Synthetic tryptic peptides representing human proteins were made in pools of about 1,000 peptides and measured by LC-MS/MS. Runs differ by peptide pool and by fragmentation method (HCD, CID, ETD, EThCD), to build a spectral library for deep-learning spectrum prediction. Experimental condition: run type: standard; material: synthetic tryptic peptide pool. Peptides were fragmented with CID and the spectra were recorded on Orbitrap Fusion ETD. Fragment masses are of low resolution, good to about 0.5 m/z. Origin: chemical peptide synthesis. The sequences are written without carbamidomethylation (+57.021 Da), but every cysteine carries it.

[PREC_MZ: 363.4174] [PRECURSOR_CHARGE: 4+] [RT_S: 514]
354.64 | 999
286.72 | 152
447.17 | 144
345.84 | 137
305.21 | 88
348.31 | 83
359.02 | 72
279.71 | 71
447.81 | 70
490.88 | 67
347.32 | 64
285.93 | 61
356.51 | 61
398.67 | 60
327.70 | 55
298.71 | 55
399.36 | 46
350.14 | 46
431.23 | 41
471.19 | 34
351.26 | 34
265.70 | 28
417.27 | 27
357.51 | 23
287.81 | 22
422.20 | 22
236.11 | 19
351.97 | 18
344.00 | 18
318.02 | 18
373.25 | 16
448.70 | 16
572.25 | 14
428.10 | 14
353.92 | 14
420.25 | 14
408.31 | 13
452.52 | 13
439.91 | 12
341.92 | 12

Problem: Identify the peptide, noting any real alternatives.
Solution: PSNGDSPSHPYHR 99%

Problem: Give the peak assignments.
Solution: y4++ 286.72, y6++ 398.67, y7++ 447.17, y8++ 490.88, b5+ 471.19

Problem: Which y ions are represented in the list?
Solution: y4, y6, y7 and y8.

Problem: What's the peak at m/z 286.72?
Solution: The annotation at m/z 286.72 is y4++, which stands for the last 4 residues (PYHR), charge 2+.

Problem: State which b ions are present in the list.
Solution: b5.